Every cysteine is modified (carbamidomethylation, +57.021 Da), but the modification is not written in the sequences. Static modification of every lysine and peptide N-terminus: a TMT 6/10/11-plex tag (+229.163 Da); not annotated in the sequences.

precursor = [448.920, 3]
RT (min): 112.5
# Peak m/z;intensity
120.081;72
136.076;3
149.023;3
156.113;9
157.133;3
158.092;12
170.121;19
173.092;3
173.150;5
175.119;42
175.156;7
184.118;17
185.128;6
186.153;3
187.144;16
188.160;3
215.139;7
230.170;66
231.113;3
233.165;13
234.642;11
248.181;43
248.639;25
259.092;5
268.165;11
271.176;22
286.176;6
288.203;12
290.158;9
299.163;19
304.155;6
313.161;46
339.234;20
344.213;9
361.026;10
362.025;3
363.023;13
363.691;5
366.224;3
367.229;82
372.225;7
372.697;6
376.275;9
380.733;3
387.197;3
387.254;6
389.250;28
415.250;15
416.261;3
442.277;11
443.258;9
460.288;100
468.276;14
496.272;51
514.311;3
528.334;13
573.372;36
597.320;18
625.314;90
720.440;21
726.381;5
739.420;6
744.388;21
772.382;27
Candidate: HEEFIATIR
Estimated confidence: near certain, 99%
Could also be: -
Formula: C58[13C]4H98N15[15N]O17 | Intensity explained: 77% | Measured neutral mass: 1343.738 Da | Order not shown by the fragments: none
Peaks accounted for: immonium F at 120.081 | internal IA-28 at 157.133 | y1-17 at 158.092 | internal AT at 173.092 | y1 at 175.119 | b1^2 at 184.118 | internal IA at 185.128 | internal TI-28 at 187.144 | internal TI at 215.139 | cleaved tag at 230.170 | b2^2 at 248.639 | internal EE at 259.092 | internal IAT-18 at 268.165 | y2-17 at 271.176 | internal IAT at 286.176 | y2 at 288.203 | b3-18^2 at 304.155 | b3^2 at 313.161 | a1 at 339.234 | b1 at 367.229 | y3-17 at 372.225 | y3 at 389.250 | y4-18 at 442.277 | y4-17 at 443.258 | y4 at 460.288 | a2 at 468.276 | b2 at 496.272 | y5 at 573.372 | a3 at 597.320 | b3 at 625.314 | y6 at 720.440 | a4 at 744.388 | b4 at 772.382

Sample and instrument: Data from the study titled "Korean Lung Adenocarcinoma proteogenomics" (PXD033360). Species sampled: Homo sapiens. The sample: material: lung tissue; clinical group: never-smoker lung adenocarcinoma without EGFR or ALK alteration; extract: tryptic peptides, high-pH reversed-phase fraction, global proteome; fraction: 10. Protease used: trypsin. The mass spectrometer used was Q Exactive, with HCD as the fragmentation method.